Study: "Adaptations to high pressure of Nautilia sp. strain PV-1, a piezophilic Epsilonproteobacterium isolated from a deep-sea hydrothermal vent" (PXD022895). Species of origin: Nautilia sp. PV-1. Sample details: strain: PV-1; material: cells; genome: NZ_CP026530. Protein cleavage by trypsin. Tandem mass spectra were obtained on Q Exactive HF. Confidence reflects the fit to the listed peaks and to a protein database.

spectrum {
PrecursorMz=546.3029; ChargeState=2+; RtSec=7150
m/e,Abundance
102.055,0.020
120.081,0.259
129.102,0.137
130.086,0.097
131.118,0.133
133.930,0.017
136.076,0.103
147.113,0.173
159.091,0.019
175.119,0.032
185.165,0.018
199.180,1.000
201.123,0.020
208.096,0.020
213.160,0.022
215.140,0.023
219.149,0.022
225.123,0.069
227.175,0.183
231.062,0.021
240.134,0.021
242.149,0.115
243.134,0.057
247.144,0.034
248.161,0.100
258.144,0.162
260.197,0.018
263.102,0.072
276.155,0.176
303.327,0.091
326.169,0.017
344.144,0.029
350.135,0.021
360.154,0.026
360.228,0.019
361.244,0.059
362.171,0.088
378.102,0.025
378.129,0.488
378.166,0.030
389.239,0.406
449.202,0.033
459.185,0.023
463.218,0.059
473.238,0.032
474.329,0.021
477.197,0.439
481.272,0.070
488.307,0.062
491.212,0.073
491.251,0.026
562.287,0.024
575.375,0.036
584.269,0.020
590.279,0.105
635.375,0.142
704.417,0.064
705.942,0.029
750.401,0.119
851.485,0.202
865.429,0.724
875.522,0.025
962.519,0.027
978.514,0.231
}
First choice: LLDDFVIEK (prob. 99%)
Mods: none | Formula: C51H82N10O16 | Calculated mass: 1090.5910 Da | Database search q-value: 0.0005 | Source protein: Methionine--tRNA ligase (metG, B9L5J8)
Peak assignments: [(147.113, "y(1) +K"), (276.155, "y(2) +E"), (389.239, "y(3) +I"), (488.307, "y(4) +V"), (635.375, "y(5) +F"), (750.401, "y(6) +D"), (865.429, "y(7) +D"), (978.514, "y(8) +L"), (227.175, "b(2) +LL"), (129.102, "y(1)-H2O"), (130.086, "y(1)-NH3"), (258.144, "y(2)-H2O"), (199.180, "a(2)"), (185.165, "internal VI-CO"), (213.160, "internal VI"), (215.140, "internal IE-CO"), (219.149, "internal FV-CO"), (225.123, "internal IE-H2O"), (231.062, "internal DD"), (243.134, "internal IE"), (247.144, "internal FV"), (263.102, "internal DF"), (344.144, "internal LDD"), (360.228, "internal FVI"), (362.171, "internal DFV"), (378.129, "internal DDF"), (477.197, "internal DDFV"), (491.212, "internal LDDF"), (102.055, "E immonium"), (120.081, "F immonium")]